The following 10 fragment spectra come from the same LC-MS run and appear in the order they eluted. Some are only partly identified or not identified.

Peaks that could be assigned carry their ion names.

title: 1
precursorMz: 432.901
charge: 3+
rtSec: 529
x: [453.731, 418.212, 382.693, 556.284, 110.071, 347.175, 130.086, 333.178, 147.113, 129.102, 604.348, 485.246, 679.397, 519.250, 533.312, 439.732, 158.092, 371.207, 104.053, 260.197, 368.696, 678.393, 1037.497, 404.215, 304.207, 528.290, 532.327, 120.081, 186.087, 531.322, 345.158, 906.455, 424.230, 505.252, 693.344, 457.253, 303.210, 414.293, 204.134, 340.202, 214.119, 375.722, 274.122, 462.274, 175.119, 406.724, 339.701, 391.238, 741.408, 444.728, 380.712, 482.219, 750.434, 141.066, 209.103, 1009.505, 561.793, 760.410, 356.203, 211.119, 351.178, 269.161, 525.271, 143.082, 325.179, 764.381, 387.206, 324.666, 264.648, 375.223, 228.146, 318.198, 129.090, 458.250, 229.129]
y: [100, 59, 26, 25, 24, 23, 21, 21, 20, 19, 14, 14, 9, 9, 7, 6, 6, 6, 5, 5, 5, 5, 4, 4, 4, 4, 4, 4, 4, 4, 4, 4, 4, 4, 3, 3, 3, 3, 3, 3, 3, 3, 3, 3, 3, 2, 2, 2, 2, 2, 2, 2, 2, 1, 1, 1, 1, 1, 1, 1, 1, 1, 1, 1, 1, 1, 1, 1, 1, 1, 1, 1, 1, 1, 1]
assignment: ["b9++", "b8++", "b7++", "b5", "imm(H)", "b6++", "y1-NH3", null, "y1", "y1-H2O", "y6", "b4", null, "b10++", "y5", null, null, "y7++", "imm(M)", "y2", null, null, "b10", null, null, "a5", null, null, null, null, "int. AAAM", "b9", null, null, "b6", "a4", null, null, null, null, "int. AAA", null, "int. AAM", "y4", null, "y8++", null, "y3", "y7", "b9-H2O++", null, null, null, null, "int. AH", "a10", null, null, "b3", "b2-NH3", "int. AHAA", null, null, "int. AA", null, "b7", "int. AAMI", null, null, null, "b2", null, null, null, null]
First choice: ARQEAHAAAMIK 0.99

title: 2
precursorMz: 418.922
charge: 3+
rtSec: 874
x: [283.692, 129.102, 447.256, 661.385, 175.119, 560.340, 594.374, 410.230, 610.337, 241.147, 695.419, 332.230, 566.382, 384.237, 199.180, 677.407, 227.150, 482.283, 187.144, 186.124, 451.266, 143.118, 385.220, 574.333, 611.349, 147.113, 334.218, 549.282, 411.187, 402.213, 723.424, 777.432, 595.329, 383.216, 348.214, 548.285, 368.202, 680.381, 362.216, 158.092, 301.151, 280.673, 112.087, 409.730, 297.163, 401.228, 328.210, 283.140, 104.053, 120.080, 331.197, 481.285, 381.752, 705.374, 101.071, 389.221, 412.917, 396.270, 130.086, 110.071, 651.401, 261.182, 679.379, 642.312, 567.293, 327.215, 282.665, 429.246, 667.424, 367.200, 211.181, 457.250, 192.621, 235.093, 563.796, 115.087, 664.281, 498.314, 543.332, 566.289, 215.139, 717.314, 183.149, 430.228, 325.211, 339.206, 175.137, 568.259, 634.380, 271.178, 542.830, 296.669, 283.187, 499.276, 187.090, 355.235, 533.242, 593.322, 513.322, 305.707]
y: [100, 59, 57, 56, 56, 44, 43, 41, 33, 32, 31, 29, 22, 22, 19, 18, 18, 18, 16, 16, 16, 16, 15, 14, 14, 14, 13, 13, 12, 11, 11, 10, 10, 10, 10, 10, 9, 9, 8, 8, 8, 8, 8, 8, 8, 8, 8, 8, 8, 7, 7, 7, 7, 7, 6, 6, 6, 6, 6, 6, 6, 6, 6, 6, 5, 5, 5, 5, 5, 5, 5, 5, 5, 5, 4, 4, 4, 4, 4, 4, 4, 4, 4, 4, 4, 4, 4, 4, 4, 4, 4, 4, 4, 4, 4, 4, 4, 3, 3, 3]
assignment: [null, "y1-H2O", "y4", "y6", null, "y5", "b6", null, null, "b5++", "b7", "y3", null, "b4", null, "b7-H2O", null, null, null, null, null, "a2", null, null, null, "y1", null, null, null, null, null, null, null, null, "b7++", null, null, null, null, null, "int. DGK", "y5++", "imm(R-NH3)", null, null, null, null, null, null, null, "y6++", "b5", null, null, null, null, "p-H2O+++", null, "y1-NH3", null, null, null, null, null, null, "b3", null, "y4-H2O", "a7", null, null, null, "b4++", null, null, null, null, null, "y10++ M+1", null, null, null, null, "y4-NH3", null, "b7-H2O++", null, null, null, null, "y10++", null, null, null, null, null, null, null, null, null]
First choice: GIRGPITLDGKK 0.99

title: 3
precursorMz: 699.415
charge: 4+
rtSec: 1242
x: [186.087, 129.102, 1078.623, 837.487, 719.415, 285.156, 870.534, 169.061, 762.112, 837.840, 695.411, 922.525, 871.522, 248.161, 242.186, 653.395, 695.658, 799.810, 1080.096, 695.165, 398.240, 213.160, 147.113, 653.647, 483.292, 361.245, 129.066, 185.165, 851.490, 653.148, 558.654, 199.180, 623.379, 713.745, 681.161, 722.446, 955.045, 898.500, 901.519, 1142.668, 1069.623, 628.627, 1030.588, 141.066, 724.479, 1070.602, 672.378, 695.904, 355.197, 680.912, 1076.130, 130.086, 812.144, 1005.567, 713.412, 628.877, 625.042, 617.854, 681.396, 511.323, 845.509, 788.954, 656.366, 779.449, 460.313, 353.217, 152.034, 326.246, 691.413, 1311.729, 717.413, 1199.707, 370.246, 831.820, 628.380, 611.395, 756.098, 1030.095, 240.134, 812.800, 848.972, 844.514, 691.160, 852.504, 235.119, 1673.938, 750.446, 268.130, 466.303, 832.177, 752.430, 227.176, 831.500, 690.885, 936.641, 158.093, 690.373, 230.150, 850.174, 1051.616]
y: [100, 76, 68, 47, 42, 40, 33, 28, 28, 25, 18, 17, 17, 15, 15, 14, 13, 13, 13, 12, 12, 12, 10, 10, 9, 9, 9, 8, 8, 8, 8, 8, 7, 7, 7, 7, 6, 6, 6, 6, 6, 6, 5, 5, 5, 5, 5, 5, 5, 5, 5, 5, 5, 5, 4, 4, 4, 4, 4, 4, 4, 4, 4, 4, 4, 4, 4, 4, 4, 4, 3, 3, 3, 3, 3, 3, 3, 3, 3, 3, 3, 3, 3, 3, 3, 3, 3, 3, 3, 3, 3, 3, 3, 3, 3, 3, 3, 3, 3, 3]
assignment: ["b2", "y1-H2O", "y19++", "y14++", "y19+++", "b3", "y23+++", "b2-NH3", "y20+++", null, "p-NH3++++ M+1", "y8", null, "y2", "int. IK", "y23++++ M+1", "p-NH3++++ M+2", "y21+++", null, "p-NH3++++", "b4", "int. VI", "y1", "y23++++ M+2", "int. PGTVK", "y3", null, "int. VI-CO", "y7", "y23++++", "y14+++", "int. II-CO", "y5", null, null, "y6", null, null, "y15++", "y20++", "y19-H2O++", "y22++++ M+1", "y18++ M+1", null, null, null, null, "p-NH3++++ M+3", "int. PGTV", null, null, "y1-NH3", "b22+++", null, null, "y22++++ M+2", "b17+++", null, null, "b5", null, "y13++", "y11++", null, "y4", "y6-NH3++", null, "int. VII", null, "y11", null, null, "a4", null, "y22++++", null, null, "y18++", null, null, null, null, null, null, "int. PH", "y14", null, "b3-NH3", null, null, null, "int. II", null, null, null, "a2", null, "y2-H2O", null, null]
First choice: GQVIIKPGTVKPHKNFKAEVYVLTK 0.99

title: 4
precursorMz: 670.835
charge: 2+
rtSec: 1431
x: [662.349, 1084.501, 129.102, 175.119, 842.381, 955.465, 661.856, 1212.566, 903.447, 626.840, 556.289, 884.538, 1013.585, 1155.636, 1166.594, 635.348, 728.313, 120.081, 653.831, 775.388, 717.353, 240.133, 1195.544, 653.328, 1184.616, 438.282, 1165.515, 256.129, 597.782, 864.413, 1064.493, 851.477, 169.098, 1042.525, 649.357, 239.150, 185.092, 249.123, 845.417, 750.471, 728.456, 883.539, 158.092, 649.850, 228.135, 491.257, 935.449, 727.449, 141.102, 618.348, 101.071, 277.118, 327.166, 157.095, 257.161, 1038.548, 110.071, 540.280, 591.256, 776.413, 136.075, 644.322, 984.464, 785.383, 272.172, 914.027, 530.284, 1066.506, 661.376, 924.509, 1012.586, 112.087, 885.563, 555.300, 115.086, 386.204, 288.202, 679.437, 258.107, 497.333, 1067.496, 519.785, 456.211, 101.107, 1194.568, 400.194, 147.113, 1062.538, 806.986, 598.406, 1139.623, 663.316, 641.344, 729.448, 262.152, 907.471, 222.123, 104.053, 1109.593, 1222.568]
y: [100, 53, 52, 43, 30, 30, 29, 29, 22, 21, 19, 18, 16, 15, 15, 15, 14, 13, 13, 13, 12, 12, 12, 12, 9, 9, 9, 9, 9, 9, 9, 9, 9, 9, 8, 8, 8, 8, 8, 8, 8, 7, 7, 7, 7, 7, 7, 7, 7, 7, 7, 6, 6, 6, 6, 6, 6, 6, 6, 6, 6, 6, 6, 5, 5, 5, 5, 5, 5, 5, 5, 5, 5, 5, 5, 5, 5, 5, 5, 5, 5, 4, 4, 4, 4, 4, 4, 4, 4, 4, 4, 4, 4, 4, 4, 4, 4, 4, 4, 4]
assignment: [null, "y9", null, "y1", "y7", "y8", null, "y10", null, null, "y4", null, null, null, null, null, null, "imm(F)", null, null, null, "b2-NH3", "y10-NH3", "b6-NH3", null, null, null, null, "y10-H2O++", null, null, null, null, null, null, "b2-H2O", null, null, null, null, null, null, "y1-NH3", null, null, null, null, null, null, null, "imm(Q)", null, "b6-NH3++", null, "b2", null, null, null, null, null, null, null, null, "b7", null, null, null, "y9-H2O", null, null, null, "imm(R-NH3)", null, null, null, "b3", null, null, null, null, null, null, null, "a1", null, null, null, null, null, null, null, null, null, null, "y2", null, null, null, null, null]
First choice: KQELNGDFFSR 0.99

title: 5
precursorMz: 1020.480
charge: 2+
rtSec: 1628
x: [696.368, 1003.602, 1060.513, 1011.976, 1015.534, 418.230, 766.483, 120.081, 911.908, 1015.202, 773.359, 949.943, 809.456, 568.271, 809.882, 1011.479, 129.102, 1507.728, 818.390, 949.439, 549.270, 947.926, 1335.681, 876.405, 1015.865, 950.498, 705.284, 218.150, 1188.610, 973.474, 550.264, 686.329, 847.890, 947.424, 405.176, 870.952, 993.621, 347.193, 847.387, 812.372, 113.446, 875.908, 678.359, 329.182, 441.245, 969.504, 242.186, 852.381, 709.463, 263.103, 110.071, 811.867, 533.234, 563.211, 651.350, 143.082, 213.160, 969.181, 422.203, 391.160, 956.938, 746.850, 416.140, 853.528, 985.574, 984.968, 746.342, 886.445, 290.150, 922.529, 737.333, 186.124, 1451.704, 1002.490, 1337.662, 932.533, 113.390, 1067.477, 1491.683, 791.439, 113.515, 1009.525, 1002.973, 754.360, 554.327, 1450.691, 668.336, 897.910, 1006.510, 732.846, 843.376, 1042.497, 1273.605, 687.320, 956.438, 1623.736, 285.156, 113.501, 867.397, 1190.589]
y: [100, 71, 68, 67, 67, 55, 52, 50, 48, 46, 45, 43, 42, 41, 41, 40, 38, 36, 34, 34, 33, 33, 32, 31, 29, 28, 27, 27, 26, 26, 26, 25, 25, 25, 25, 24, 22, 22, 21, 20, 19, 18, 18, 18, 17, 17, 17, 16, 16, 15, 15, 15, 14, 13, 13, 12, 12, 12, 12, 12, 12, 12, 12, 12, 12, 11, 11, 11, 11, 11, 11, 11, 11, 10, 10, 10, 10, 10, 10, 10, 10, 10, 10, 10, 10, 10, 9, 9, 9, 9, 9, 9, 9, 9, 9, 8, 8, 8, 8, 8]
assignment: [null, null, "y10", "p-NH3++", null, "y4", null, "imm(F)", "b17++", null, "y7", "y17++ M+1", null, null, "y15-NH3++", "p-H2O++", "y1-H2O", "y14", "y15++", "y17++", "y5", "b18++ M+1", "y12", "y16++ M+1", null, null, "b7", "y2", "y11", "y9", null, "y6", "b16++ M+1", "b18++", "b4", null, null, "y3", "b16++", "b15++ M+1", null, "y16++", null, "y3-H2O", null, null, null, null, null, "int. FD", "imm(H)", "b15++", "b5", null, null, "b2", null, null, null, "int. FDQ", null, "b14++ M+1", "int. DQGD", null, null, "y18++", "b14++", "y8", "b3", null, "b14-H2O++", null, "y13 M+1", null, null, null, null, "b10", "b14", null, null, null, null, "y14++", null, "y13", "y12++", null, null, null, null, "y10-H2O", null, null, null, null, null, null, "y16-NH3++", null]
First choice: AAFDQGDFKSSISHMAEAK 0.99

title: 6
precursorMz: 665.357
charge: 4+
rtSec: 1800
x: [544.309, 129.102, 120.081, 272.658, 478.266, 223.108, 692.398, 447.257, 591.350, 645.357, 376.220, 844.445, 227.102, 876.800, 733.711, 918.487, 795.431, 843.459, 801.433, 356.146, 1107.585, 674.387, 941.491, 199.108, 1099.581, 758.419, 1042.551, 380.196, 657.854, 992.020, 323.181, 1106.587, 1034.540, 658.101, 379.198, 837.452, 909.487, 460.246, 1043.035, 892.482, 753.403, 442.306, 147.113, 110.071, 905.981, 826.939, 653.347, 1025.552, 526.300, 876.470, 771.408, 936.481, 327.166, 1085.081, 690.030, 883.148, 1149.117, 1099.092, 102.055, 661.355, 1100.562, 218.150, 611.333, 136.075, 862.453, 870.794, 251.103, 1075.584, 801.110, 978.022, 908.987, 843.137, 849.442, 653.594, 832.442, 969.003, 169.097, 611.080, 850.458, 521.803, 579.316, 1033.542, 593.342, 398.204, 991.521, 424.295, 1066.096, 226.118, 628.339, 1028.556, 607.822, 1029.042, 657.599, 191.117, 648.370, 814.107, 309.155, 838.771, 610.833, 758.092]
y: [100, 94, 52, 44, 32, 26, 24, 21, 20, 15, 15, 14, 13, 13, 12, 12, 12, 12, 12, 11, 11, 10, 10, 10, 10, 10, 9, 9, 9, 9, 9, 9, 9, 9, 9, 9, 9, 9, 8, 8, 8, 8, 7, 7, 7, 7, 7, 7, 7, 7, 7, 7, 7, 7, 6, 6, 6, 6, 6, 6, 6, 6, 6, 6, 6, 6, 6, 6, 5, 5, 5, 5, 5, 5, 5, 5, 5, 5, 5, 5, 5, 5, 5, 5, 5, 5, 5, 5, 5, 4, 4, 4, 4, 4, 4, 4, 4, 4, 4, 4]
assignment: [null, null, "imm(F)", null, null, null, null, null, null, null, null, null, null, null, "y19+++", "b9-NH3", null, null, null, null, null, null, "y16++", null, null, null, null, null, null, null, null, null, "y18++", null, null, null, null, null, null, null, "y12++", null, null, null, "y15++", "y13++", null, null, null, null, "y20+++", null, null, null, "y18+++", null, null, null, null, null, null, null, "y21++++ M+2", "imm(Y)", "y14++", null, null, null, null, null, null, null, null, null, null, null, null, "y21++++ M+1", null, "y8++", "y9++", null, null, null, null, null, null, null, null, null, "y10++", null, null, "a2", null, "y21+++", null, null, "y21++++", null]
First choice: AFKIMSVASAFYKGDKNRPMLQR 0.99
Likely co-fragmented peptide: SYKVLTPEEAASLIKHGHHIGLSGFTPAGTAK (5+), giving 147.11 [y1], 218.15 [y2], 251.10 [b2], 376.22 [y4], 379.20 [b3], 447.26 [y5], 478.27 [b4], 544.31 [y6], 591.35 [b5], 645.36 [y7], 692.40 [b6], 849.44 [y9], 936.48 [y10], 1106.59 [y12]

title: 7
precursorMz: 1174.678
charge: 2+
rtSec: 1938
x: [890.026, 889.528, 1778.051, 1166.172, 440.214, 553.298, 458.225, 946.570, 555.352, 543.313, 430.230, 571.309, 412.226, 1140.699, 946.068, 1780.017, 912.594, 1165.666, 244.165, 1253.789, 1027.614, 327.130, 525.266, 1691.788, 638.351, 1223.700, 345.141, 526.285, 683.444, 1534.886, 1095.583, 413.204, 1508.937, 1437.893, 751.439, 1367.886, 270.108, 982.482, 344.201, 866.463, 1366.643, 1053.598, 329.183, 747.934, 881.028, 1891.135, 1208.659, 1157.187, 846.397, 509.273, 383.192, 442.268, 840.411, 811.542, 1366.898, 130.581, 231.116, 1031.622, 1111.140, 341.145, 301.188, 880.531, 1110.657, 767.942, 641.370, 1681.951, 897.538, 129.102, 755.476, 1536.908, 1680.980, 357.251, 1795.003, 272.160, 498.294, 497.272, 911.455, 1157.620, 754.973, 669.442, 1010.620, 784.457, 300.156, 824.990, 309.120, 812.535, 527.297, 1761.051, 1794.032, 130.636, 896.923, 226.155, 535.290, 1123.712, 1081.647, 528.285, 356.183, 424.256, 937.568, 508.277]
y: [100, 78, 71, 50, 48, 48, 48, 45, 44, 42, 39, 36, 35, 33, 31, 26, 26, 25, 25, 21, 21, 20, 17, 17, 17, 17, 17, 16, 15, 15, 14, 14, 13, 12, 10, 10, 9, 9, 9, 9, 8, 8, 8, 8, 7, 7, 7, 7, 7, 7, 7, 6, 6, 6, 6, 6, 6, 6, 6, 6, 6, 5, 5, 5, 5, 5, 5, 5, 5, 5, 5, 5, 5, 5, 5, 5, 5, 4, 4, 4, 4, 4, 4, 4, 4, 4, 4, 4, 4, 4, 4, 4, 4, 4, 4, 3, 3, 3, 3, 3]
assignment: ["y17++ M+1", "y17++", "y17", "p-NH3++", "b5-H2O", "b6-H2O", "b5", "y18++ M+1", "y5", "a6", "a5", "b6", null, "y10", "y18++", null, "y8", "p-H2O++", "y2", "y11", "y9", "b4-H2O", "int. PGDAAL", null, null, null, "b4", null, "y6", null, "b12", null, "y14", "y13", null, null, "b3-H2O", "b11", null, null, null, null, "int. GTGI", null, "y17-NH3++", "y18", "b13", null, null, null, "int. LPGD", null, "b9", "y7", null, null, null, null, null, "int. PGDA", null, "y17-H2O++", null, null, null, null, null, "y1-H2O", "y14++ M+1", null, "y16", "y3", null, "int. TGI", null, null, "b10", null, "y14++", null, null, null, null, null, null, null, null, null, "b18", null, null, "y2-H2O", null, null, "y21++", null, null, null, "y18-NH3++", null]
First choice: EGTGILPGDAALIIDTKKPTLPK 0.99

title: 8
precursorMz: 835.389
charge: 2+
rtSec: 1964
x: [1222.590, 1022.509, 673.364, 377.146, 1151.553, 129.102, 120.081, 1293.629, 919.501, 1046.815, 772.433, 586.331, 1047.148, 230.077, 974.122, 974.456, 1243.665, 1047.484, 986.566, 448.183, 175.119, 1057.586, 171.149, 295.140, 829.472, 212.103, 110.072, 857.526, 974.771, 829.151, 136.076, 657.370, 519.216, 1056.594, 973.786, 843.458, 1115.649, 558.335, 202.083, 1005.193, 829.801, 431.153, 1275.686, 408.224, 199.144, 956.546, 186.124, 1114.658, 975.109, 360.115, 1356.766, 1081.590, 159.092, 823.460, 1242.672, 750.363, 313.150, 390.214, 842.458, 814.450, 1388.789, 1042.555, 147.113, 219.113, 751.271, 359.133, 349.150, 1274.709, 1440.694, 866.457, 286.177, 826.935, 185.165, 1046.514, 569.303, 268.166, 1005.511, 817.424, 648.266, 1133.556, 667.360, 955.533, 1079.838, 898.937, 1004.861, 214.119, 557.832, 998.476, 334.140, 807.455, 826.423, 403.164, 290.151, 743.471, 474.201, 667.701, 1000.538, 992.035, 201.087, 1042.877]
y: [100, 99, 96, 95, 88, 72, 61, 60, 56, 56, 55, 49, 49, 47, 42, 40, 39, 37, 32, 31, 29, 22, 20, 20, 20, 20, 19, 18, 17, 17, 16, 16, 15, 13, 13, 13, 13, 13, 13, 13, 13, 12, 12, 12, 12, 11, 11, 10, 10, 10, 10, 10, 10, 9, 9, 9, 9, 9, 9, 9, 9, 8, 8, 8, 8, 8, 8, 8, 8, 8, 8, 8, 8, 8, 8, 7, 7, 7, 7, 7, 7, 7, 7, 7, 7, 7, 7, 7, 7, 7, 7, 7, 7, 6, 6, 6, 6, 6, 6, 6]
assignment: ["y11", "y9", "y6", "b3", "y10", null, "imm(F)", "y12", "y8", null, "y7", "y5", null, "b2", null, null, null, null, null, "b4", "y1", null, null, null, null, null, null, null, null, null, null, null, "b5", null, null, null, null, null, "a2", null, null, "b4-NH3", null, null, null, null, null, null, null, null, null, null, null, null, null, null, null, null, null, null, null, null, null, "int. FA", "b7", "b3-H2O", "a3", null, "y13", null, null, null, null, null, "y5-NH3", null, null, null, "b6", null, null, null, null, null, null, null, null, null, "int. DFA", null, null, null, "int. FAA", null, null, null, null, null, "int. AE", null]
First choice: NDFAAECFVSPNTVR 0.99
Likely co-fragmented peptide: NPTLWTLNAPHLYK (2+), giving 147.11 [y1], 212.10 [b2], 313.15 [b3], 657.37 [y5], 842.46 [y7], 955.53 [y8]

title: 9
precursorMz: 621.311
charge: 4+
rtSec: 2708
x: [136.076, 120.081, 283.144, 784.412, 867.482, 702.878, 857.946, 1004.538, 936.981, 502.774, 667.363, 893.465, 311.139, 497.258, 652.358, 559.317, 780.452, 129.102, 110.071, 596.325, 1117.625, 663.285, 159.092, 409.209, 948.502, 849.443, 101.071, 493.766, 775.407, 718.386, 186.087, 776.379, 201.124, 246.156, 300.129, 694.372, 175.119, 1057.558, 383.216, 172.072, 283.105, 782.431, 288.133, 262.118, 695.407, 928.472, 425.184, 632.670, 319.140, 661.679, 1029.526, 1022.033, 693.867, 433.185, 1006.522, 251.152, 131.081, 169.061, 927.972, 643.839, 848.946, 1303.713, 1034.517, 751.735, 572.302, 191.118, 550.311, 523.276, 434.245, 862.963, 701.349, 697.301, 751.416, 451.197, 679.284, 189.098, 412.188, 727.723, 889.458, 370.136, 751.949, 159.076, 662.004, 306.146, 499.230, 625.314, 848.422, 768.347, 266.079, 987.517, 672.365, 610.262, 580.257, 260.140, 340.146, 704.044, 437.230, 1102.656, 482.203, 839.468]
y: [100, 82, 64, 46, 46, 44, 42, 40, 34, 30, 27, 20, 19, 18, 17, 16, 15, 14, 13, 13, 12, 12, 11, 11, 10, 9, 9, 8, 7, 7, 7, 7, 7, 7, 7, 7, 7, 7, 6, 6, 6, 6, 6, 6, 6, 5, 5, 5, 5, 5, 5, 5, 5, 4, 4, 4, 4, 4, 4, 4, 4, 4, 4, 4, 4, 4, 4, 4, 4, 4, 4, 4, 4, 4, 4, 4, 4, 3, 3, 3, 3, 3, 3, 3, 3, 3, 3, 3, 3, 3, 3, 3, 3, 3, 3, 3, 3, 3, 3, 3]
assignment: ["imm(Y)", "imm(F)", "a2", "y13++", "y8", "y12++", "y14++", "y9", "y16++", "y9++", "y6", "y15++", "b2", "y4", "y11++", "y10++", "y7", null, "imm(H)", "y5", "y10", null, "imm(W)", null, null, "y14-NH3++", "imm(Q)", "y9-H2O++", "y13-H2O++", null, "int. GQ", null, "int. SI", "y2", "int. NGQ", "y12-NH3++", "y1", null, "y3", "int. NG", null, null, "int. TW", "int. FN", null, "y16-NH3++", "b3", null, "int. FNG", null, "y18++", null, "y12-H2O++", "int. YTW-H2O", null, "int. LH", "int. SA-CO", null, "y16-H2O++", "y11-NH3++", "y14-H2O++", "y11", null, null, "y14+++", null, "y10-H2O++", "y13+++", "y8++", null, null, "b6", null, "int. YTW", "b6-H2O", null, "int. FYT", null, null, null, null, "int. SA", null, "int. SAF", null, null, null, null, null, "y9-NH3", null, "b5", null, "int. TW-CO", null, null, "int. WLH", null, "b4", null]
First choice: YFNGQSAFYTWLHSIAVNHAR 0.99

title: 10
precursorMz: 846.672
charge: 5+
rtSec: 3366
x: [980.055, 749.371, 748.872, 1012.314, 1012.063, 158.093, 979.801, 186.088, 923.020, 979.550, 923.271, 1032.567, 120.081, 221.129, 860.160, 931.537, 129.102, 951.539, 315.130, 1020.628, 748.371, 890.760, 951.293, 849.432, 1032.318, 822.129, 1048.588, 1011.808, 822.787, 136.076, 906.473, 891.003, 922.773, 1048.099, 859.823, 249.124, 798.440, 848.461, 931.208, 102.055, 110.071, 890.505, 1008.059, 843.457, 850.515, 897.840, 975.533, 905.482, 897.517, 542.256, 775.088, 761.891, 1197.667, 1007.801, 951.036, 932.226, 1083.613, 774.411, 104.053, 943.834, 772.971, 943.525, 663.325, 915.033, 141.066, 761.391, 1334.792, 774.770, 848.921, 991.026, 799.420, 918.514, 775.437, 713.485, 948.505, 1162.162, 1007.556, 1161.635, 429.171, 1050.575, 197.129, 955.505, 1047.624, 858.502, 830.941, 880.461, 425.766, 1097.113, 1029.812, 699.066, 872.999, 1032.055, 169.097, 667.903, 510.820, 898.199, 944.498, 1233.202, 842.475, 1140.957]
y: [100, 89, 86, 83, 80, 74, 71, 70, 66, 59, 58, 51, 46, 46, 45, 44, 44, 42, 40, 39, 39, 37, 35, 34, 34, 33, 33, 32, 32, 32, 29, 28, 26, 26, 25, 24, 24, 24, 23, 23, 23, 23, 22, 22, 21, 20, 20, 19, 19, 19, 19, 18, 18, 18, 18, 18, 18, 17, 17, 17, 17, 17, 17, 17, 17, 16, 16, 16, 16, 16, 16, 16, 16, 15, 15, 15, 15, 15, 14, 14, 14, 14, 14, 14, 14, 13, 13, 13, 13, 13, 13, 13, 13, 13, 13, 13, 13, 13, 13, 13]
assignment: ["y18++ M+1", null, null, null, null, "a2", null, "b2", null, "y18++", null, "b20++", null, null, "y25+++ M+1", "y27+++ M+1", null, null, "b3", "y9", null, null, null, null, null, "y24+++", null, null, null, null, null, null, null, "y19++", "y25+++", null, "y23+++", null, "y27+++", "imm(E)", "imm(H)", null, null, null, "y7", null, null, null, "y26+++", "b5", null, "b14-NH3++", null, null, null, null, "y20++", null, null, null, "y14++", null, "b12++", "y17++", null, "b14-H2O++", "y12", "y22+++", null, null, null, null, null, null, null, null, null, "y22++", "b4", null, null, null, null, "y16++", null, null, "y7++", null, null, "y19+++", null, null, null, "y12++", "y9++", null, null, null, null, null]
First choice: NAENLEAERLNALTLLAAGVAHEIGNPLNSIGLHLQLLAR 0.50; or NAENIEAERLNALTLLAAGVAHEIGNPLNSIGLHLQLLAR 0.50

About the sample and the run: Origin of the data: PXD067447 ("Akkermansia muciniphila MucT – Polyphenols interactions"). The material is from Akkermansia muciniphila ATCC BAA-835. The enzyme used for digestion was trypsin. Instrument: Orbitrap Exploris 480; fragmentation: HCD.